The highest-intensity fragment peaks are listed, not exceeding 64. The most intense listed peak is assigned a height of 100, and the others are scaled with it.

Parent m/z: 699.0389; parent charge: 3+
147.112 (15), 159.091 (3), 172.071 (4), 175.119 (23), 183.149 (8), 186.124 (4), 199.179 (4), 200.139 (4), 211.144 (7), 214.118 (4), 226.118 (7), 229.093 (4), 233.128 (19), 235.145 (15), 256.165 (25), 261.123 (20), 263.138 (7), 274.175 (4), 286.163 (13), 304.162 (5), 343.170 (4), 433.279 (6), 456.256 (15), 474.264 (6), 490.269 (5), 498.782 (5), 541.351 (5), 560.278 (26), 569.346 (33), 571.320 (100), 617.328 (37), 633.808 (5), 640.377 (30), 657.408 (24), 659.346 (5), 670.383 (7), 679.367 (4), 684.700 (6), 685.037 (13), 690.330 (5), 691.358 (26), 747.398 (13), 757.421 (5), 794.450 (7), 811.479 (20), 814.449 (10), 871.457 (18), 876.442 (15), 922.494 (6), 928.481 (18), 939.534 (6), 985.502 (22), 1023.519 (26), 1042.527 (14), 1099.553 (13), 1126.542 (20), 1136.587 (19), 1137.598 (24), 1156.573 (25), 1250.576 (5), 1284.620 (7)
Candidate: none found
Precursor neutral mass: 2094.095 Da

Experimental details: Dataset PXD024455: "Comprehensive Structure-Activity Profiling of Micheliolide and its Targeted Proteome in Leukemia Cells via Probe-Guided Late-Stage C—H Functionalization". Sample source (organism): Homo sapiens. Conditions of this sample: strain: M9-ENL1; material: cell lysate; extract: neutravidin pull-down with biotinylated micheliolide probe. The proteins underwent trypsin digestion. Spectra from Q Exactive Plus, fragmentation method HCD.